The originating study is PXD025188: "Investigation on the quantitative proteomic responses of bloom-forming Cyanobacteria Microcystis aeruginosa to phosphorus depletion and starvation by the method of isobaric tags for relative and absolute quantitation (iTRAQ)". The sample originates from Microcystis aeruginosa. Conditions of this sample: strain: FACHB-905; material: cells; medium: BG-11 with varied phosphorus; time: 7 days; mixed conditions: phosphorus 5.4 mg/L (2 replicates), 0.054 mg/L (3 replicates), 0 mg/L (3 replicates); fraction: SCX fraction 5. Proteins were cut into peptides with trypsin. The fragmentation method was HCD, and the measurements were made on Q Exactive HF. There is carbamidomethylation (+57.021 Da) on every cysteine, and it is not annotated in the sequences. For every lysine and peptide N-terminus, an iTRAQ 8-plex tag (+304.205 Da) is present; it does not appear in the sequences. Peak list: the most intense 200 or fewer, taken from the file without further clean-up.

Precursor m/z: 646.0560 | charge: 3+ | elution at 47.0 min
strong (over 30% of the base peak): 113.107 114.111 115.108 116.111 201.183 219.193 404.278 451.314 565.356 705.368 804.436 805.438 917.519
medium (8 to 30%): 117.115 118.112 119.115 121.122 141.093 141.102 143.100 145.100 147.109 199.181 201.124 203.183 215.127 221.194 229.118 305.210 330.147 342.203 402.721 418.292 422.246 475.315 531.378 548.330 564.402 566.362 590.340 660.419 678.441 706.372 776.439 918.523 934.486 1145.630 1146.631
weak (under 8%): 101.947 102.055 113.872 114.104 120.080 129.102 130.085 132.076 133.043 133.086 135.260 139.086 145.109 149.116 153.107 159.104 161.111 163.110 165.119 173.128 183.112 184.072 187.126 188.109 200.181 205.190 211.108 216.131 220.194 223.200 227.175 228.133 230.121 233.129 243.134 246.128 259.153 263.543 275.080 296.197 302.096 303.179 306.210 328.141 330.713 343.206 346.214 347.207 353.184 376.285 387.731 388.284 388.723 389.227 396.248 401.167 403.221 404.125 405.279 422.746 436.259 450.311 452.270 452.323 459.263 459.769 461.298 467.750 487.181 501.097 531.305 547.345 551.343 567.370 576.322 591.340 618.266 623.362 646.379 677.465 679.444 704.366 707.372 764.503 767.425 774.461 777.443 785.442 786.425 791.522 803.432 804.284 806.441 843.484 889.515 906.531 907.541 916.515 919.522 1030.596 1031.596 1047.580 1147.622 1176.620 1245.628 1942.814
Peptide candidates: {"VADDVILDLINK": "99%"}
PTMs: only the fixed ones; Bond coverage: 11 of 11; Protein's organism: Microcystis aeruginosa
Peak assignments: 113.107 reporter ion | 114.104 reporter ion | 114.111 reporter ion | 115.108 reporter ion | 116.111 reporter ion | 117.115 reporter ion | 118.112 reporter ion | 119.115 reporter ion | 121.122 reporter ion | 199.181 IL-28 internal | 201.124 LD-28 internal | 227.175 IL internal | 228.133 IN internal | 229.118 LD internal | 230.121 LD internal M+1 | 302.096 ADD internal | 305.210 tag ion | 306.210 tag ion M+1 | 376.285 a1 | 404.278 b1 | 405.279 b1 M+1 | 451.314 y1 | 475.315 b2 | 547.345 y2-18 | 548.330 y2-17 | 565.356 y2 | 566.362 y2 M+1 | 567.370 y2 M+2 | 590.340 b3 | 591.340 b3 M+1 | 678.441 y3 | 679.444 y3 M+1 | 705.368 b4 | 706.372 b4 M+1 | 707.372 b4 M+2 | 776.439 a5 | 777.443 a5 M+1 | 786.425 b5-18 | 791.522 y4 | 804.436 b5 | 805.438 b5 M+1 | 806.441 b5 M+2 | 889.515 y5-17 | 917.519 b6 | 918.523 b6 M+1 | 919.522 b6 M+2 | 1030.596 b7 | 1031.596 b7 M+1 | 1145.630 b8 | 1146.631 b8 M+1